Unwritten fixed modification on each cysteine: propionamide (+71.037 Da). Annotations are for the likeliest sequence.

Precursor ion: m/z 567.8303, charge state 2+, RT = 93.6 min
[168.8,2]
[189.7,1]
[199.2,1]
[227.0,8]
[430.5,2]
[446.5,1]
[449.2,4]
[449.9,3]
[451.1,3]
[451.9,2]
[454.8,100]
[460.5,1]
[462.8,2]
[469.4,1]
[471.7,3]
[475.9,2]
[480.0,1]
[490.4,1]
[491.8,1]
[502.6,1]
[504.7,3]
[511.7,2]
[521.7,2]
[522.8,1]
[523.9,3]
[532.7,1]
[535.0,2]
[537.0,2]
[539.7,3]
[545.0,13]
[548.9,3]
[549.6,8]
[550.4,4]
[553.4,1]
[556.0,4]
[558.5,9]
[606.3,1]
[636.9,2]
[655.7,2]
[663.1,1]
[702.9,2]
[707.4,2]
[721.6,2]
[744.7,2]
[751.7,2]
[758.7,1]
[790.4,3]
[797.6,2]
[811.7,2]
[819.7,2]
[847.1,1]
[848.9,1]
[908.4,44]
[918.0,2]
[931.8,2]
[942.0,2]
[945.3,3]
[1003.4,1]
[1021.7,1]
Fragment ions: 908.4 y8, 454.8 y8^2+, 227.0 b2, 790.4 b7, 558.5 precursor-18^2+
What it could be:
#1 LIPGVFYTPK | 95%
Mass error: -2.1 ppm
From protein: Large ribosomal subunit protein bL25 (rplY, A0ABQ0E720)
Position in protein: 28-37
Protein's organism: Desulfovibrio falkowii
Observed mass: 1133.646 Da

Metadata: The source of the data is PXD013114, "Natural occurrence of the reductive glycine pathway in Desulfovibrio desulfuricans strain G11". The sample derives from Desulfovibrio falkowii. Recorded for this sample: strain: G11 (DSM 7057); material: cells; medium: heterotrophic (acetate/H2/CO2/sulphate); time: late exponential phase. The digest was prepared with trypsin. How were the spectra acquired? On LTQ Orbitrap, using CID. MS2 resolution: low (0.5 m/z tolerance).